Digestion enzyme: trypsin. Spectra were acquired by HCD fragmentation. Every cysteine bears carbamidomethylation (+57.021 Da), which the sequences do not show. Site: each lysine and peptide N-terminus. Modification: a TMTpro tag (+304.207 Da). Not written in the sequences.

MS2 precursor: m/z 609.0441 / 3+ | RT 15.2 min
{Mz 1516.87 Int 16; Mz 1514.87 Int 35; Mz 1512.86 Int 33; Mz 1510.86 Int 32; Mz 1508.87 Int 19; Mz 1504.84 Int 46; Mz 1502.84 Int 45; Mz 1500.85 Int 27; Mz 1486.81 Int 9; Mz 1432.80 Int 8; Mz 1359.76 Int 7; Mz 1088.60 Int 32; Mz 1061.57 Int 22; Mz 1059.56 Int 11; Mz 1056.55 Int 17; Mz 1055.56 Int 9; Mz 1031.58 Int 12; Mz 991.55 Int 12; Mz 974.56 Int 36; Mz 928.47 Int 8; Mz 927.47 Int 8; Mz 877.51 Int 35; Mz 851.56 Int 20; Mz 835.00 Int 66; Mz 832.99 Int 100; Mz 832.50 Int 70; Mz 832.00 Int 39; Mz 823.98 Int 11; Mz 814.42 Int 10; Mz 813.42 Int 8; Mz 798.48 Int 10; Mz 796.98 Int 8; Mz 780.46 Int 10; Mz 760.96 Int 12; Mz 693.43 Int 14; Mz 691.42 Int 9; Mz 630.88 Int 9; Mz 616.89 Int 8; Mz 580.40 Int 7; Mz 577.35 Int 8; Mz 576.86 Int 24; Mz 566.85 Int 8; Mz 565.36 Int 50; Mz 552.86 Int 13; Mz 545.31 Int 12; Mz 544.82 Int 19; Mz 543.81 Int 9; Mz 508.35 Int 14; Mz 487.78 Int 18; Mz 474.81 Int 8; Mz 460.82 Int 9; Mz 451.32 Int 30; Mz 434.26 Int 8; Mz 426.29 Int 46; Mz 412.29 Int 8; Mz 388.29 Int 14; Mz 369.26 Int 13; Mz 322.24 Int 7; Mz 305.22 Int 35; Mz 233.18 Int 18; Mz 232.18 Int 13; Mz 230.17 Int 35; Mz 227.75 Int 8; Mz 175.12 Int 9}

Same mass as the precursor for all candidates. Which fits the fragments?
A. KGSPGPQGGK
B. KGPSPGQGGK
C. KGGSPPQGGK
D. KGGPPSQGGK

Choice D (KGGPPSQGGK). b and y ions matched: 9 for A, 9 for B, 13 for C and 16 for D.

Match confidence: very strong
Ions assigned:
| m/z | ion |
|---|---|
| 451.32 | y1 |
| 508.35 | y2 |
| 565.36 | y3 |
| 693.43 | y4 |
| 780.46 | y5 |
| 877.51 | y6 |
| 974.56 | y7 |
| 487.78 | y7^2+ |
| 1031.58 | y8 |
| 1088.60 | y9 |
| 369.26 | b1^2+ |
| 851.56 | b3 |
| 426.29 | b3^2+ |
| 474.81 | b4^2+ |
| 566.85 | b6^2+ |
| 630.88 | b7^2+ |
| 305.22 | intact tag |